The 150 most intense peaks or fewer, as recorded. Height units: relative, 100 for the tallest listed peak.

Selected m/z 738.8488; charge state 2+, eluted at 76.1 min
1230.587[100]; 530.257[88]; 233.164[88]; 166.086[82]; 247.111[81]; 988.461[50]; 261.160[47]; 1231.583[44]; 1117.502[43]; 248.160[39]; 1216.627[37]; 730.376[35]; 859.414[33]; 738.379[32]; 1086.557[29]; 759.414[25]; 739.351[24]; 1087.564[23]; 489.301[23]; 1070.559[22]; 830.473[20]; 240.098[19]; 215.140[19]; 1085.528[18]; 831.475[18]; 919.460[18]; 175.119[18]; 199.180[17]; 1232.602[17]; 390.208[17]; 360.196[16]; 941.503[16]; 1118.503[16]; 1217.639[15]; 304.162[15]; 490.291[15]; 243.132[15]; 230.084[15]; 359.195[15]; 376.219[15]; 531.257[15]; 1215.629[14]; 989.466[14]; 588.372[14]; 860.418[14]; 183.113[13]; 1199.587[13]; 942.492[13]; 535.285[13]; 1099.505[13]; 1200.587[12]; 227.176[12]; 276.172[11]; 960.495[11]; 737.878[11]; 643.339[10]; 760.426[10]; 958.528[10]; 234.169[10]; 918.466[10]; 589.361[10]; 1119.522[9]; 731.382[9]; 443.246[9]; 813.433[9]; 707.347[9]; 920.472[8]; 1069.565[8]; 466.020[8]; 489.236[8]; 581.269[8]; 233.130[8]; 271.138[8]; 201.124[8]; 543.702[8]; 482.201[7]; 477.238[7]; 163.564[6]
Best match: VM[Oxidation]LEEESIPEER (0.99)
Matched intensity: 37%; Cleavages seen: 9 of 11; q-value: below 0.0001; Protein: NADH dehydrogenase I chain M (nuoM1, O67341); Organism: Aquifex aeolicus
Fragment matches:
y1+ 175.119
y2+ 304.162
y4+ 530.257
y5+ 643.339
y6+ 730.376
y7+ 859.414
y8+ 988.461
y9+ 1117.502
y10+ 1230.587
b2+ 247.111
b3+ 360.196
b4+ 489.236
b2-CH4SO+ 183.113
y4+ iso1 531.257
y6+ iso1 731.382
y7+ iso1 860.418
y8+ iso1 989.466
y9+ iso1 1118.503
y10+ iso1 1231.583

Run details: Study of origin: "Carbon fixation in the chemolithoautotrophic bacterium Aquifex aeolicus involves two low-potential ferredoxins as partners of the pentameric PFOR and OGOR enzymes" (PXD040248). In terms of species, the sample is from Aquifex aeolicus. The sample: strain: VF5; material: cells; medium: SME mineral medium with thiosulfate under H2/CO2; time: late exponential phase; extract: total protein extract (5% SDS), S-Trap digestion. Cleavage enzyme: trypsin. The peptide ions were fragmented by HCD; the mass spectrometer was Q Exactive.